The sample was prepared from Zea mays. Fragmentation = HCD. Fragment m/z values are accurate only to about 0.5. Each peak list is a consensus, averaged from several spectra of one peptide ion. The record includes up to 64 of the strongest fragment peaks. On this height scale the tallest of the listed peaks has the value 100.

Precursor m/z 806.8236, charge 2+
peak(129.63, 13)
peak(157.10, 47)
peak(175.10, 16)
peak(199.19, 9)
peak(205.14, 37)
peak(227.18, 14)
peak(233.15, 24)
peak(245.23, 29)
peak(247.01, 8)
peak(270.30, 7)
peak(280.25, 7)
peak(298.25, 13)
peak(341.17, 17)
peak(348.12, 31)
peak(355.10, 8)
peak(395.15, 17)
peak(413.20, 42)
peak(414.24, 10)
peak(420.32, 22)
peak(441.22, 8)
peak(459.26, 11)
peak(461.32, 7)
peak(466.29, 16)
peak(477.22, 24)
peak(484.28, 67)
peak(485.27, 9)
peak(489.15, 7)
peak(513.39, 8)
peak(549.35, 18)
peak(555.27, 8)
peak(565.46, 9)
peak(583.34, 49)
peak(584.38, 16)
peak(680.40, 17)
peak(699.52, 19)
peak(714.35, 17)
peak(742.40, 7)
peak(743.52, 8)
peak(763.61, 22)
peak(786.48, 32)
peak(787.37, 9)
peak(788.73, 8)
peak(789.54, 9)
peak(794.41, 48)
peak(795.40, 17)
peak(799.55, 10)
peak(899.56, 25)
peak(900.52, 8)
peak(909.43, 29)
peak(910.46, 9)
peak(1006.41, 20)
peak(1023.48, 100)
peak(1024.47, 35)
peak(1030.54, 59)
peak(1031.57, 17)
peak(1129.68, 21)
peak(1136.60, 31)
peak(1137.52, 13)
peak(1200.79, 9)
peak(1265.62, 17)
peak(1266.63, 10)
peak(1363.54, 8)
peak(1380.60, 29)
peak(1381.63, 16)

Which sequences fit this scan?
{"TMDEINDNMENMR": "secure, 99%"}

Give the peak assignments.
175.10 y1; 420.32 y3; 549.35 y4; 680.40 y5; 794.41 y6; 909.43 y7; 1023.48 y8; 1136.60 y9; 1265.62 y10; 1380.60 y11; 233.15 b2; 348.12 b3; 477.22 b4; 157.10 y1-H2O; 1006.41 y8-NH3; 1363.54 y11-NH3; 459.26 b4-H2O; 205.14 a2; 795.40 y6 M+1; 910.46 y7 M+1; 1024.47 y8 M+1; 1137.52 y9 M+1; 1266.63 y10 M+1; 1381.63 y11 M+1

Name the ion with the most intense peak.
Identity of m/z 1023.48: y8 - the last 8 residues (NDNMENMR), charge 1+.

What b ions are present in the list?
b2, b3 and b4.